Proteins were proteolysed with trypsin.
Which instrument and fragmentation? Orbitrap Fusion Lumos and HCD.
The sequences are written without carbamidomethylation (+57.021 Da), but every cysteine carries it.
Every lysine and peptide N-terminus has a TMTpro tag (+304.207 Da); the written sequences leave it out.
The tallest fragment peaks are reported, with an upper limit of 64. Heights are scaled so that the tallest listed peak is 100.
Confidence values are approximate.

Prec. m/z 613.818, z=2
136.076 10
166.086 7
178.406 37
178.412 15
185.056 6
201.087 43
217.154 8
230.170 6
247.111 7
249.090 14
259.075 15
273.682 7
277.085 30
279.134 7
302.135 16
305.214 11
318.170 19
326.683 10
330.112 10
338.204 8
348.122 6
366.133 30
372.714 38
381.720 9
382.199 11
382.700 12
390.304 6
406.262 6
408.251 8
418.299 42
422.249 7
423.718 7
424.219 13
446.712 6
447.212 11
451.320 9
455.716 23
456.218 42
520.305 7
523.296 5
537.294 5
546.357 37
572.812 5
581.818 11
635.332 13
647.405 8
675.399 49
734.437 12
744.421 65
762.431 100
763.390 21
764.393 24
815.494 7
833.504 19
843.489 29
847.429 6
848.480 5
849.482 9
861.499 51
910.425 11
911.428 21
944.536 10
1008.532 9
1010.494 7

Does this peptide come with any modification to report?
Yes (oxidation on M6).

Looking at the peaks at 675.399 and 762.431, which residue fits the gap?
The residue matching the gap of 87.032 is serine (S), residue mass 87.032.

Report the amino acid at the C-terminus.
Alanine, symbol A.

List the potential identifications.
LQESVM(ox)EA
Probability: 0.99

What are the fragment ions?
201.087 -> y2-H2O; 247.111 -> VM(ox) internal; 249.090 -> M(ox)E-CO internal; 259.075 -> M(ox)E-H2O internal; 277.085 -> M(ox)E internal; 302.135 -> y3-CH4SO; 305.214 -> cleaved tag; 348.122 -> y3-H2O; 366.133 -> y3; 390.304 -> a1; 418.299 -> b1; 546.357 -> b2; 581.818 -> p-CH4SO++; 647.405 -> a3; 675.399 -> b3; 734.437 -> a4; 744.421 -> b4-H2O; 762.431 -> b4; 833.504 -> a5; 843.489 -> b5-H2O; 861.499 -> b5; 944.536 -> b6-CH4SO; 1008.532 -> b6

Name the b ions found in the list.
b1, b2, b3, b4, b5 and b6.

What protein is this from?
Double-strand-break repair protein rad21 homolog (RAD21, O60216), residues 451 to 458.